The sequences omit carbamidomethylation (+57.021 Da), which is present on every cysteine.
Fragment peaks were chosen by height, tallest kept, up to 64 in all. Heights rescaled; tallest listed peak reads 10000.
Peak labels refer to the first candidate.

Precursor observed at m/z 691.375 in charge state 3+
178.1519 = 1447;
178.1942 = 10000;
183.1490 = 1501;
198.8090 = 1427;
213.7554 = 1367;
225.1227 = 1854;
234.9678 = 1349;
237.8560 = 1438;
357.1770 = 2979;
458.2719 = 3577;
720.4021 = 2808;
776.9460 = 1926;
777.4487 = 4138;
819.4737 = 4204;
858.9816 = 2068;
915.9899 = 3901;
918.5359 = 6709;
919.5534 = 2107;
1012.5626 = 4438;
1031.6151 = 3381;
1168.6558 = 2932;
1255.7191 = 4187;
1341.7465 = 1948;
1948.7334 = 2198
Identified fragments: 458.2719 = y4 | 720.4021 = y6 | 819.4737 = y7 | 918.5359 = y8 | 1031.6151 = y9 | 1255.7191 = y11 | 776.9460 = y14 2+ | 915.9899 = y16 2+ | 357.1770 = b3 | 225.1227 = b2-NH3
Plausible peptides:
#1 LQDYPSLSHLVVYVPSVR, 99%
Modified residues: none
Molecular formula: C96H150N24O27
Calculated mass: 2071.1102 Da
Backbone bonds with an ion: 9 of 17
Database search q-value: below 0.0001
Residues whose order the peaks leave open: L1-Q2, P5-L7, S8-H9, Y13-V14, P15-R18

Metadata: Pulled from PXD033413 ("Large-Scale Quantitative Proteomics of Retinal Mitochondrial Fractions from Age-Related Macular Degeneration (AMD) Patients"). Taxonomy: Homo sapiens. Conditions of this sample: material: retinal pigment epithelium, organelle-enriched fraction; clinical group: no AMD (Minnesota Grading System stage 1). enzyme=trypsin. Data were collected on Orbitrap Fusion Lumos.